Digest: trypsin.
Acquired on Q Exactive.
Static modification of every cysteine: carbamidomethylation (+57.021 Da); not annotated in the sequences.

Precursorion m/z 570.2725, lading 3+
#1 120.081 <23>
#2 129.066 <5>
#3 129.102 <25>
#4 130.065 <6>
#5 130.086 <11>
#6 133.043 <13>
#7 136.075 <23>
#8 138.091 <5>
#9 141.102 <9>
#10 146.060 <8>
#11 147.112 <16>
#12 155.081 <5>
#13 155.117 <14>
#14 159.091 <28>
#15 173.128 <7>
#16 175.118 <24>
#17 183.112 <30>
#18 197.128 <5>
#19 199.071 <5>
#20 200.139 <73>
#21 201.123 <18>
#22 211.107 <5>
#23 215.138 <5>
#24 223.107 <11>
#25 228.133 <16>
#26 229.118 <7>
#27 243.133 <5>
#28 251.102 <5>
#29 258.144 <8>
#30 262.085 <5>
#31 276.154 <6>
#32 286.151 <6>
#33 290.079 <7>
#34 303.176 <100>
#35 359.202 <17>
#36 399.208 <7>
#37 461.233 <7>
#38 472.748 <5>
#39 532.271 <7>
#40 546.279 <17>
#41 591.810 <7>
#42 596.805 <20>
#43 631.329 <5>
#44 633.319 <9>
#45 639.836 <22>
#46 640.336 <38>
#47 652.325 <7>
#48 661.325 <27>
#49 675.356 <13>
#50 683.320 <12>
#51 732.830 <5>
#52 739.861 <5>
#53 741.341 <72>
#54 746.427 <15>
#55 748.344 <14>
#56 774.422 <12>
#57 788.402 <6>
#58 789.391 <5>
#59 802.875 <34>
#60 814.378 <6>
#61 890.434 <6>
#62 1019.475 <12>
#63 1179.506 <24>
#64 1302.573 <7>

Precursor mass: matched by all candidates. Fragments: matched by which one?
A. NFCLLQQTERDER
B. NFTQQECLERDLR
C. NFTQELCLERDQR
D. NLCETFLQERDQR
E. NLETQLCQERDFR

D

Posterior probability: 0.99
Explained peaks:
* 175.118 = y1
* 303.176 = y2
* 472.748 = y7++
* 546.279 = y8++
* 596.805 = y9++
* 661.325 = y10++
* 741.341 = y11++
* 228.133 = b2
* 286.151 = y2-NH3
* 814.378 = y6-NH3
* 652.325 = y10-H2O++
* 732.830 = y11-NH3++
* 211.107 = b2-NH3
* 200.139 = a2
* 262.085 = internal CE-CO
* 290.079 = internal CE
* 120.081 = F immonium
* 133.043 = C(cam) immonium